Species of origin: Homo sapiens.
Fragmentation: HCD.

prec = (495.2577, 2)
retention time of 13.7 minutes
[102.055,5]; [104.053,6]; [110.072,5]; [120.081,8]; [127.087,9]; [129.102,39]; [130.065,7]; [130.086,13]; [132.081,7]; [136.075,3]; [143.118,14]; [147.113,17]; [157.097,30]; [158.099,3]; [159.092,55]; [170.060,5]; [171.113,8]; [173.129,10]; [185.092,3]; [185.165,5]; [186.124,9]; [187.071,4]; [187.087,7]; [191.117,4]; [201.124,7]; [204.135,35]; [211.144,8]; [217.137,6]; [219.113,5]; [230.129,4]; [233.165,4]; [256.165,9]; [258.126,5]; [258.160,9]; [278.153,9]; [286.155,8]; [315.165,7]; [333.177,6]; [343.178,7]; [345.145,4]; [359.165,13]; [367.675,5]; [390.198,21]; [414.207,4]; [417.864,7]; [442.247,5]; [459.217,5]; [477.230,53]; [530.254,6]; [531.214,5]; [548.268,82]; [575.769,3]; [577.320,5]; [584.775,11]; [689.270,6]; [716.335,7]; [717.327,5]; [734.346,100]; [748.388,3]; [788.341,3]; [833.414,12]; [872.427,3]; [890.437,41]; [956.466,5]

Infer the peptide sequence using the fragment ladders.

Precursor at m/z 495.2577 and 2+, hence neutral mass 988.501 Da.

Here is the y series, read from the C-terminus and starting from water plus a proton (19.018):
y1 147.113: +128.095 = K
y2 204.135: +57.022 = G
y3 333.177: +129.042 = E
y4 390.198: +57.021 = G
y5 477.230: +87.032 = S
y6 548.268: +71.038 = A
y7 734.346: +186.078 = W
y8 833.414: +99.068 = V
y9 890.437: +57.023 = G
Subtracting the last y ion from MH+: 99.07 = V

b series, reading in from the N-terminus, initial value a proton (1.007):
b 157.097: +156.090 = tentatively R, or G + V, order unknown
b 256.165: +99.068 = V
b 442.247: +186.082 = W

This spectrum was matched to VGVWASGEGK, which has a computed mass of 988.498 Da.

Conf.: 0.99
Ions assigned: y1+ 147.113, y2+ 204.135, y3+ 333.177, y4+ 390.198, y5+ 477.230, y6+ 548.268, y7+ 734.346, y7++ 367.675, y8+ 833.414, y9+ 890.437, b2+ 157.097, b3+ 256.165, b4+ 442.247, y1-NH3+ 130.086, y2-H2O+ 186.124, y3-H2O+ 315.165, y5-H2O+ 459.217, y6-H2O+ 530.254, y7-H2O+ 716.335, y7-NH3+ 717.327, y7-NH3++ 359.165, y9-H2O+ 872.427, a2+ 129.102, int GE 187.071, int WA-CO 230.129, int WA 258.126, int VW-CO 258.160, int VW 286.155, int GVW 343.178, imm. E 102.055, imm. W 159.092, b2+ iso1 158.099